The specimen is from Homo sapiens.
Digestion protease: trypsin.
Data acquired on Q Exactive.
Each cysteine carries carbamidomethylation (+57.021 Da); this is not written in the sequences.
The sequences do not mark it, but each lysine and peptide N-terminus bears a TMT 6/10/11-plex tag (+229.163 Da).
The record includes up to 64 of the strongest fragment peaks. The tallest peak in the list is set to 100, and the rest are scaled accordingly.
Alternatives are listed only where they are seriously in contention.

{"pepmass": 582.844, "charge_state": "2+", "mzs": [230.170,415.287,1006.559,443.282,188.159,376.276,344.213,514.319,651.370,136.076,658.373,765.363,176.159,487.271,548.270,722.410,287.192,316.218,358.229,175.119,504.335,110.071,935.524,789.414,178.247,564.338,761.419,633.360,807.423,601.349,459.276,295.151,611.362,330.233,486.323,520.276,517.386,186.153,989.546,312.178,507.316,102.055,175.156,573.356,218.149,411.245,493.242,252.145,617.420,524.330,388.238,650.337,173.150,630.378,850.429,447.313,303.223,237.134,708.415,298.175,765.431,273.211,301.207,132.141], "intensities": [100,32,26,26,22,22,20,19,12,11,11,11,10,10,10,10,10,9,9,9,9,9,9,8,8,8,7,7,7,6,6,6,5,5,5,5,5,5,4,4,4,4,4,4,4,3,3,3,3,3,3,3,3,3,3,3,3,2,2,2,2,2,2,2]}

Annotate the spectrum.
- y1 +K, 376.276
- y2 +M, 507.316
- y3 +G, 564.338
- y4 +S, 651.370
- y5 +A, 722.410
- y6(2+) +V, 411.245
- b1 +G, 287.192
- b2 +G, 344.213
- b3 +V, 443.282
- b4 +A, 514.319
- b5 +S, 601.349
- b6 +G, 658.373
- b7 +M, 789.414
- y4-H2O, 633.360
- a2, 316.218
- a3, 415.287
- a4, 486.323
- a5, 573.356
- a6, 630.378
- a7, 761.419
- cleaved tag, 230.170

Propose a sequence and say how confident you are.
  GGVASGMK [0.99]

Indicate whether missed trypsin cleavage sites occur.
Missed cleavages: none.